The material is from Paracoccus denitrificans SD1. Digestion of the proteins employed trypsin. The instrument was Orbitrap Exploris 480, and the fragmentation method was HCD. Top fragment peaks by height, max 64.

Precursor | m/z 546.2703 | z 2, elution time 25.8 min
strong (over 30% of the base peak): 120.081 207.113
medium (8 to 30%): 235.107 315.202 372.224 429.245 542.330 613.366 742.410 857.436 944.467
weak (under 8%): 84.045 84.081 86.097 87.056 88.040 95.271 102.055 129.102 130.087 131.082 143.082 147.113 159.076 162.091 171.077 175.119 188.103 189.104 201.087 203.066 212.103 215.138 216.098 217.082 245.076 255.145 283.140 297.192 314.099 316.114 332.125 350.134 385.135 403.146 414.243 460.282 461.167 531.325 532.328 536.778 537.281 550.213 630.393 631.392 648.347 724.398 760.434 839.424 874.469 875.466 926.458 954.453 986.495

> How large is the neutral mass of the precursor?
In daltons, 1090.526, from (m/z − 1.00728) × 2.

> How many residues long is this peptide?
11 amino acid residues.

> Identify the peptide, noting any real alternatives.
FSDEAIGGPAK
Estimated confidence: near certain

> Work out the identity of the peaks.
[(147.113, "y1"), (315.202, "y3"), (372.224, "y4"), (429.245, "y5"), (542.330, "y6"), (613.366, "y7"), (742.410, "y8"), (857.436, "y9"), (944.467, "y10"), (235.107, "b2"), (350.134, "b3"), (550.213, "b5"), (129.102, "y1-H2O"), (130.087, "y1-NH3"), (297.192, "y3-H2O"), (724.398, "y8-H2O"), (839.424, "y9-H2O"), (926.458, "y10-H2O"), (332.125, "b3-H2O"), (461.167, "b4-H2O"), (207.113, "a2"), (201.087, "int EA"), (203.066, "int SD"), (212.103, "int GGP"), (217.082, "int DE-CO"), (245.076, "int DE"), (283.140, "int GGPA"), (316.114, "int DEA"), (403.146, "int SDEA"), (84.045, "immonium E-H2O"), (84.081, "immonium K-NH3"), (86.097, "immonium L/I"), (88.040, "immonium D"), (102.055, "immonium E"), (120.081, "immonium F")]

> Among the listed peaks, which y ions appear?
y1, y3, y4, y5, y6, y7, y8, y9 and y10.

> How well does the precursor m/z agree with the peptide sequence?
From the calculated m/z, 546.2720, an error of -3.2 ppm follows.

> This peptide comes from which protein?
Phosphoglycerate kinase (pgk, A1B3B8), residues 91 to 101.